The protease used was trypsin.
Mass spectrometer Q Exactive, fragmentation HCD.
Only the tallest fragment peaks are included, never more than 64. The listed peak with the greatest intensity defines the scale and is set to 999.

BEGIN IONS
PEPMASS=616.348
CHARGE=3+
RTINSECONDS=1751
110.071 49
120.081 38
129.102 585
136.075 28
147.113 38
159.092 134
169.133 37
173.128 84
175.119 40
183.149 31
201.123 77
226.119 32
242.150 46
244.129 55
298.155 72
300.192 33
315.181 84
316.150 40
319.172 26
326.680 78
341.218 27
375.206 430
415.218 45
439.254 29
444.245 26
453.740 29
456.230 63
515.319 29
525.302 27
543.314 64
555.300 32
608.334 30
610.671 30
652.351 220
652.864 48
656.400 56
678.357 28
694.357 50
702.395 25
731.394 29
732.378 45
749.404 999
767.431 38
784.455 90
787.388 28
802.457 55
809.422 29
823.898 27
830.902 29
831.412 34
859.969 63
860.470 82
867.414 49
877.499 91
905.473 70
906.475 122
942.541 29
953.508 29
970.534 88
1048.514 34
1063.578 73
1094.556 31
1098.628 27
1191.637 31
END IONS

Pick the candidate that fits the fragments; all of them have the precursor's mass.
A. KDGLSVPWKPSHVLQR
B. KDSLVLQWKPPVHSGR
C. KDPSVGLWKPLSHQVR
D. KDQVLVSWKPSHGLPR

Final answer: B, KDSLVLQWKPPVHSGR.

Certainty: confident, 99%
Fragment ions: imm H (110.071) | imm W (159.092) | int. SL-CO (173.128) | y1 (175.119) | int. SL (201.123) | b2-H2O (226.119) | int. LQ (242.150) | b2 (244.129) | int. SLV (300.192) | int. WK (315.181) | int. DSL (316.150) | y3 (319.172) | y6^2 (326.680) | int. VLQ (341.218) | y7^2 (375.206) | int. DSLV (415.218) | y8^2 (439.254) | b4 (444.245) | y4 (456.230) | a5 (515.319) | b5-H2O (525.302) | b5 (543.314) | y5 (555.300) | prec-NH3^3 (610.671) | y6 (652.351) | y11^2 (652.864) | b6 (656.400) | y12^2 (702.395) | y7-H2O (731.394) | y7-NH3 (732.378) | y7 (749.404) | b7-NH3 (767.431) | b7 (784.455) | y14^2 (802.457) | y15^2 (859.969) | y8-NH3 (860.470) | y8 (877.499) | a8 (942.541) | b8-NH3 (953.508) | b8 (970.534) | y9 (1063.578) | b9 (1098.628) | y10 (1191.637)